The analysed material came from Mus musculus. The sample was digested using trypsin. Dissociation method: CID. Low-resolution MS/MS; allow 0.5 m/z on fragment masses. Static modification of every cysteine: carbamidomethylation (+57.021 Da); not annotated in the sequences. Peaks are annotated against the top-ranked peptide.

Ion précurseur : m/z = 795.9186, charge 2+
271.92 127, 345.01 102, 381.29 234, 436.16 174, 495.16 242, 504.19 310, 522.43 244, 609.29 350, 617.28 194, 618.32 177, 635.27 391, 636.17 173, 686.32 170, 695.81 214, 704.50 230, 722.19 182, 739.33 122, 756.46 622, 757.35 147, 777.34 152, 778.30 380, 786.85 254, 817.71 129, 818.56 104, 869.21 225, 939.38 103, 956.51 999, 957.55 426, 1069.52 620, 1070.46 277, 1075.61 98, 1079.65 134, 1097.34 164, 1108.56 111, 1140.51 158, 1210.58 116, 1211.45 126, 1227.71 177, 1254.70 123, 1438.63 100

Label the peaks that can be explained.
381.29 (y3 +PMK[Label:13C(6)]); 495.16 (y4 +N); 609.29 (y5 +N); 756.46 (y6 +F); 869.21 (y7 +L); 956.51 (y8 +S); 1069.52 (y9 +I); 1140.51 (y10 +A); 1227.71 (y11 +S); 695.81 (y12^2 +Y); 522.43 (b5); 635.27 (b6 +I); 722.19 (b7 +S); 1210.58 (b11); 1438.63 (b13 +PM); 739.33 (y6-NH3); 939.38 (y8-NH3); 504.19 (b5-H2O); 617.28 (b6-H2O); 1079.65 (b10-NH3); 786.85 (precursor-H2O^2); 636.17 (b6 isotope); 757.35 (y6 isotope); 957.55 (y8 isotope); 1070.46 (y9 isotope)

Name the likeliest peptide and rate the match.
SLYSAISLFNNPMK[Label:13C(6)]
Estimated confidence: 0.99
Other candidates: none

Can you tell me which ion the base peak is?
The ion at m/z 956.51 is y8, corresponding to the last 8 residues (SLFNNPMK), charge 1+.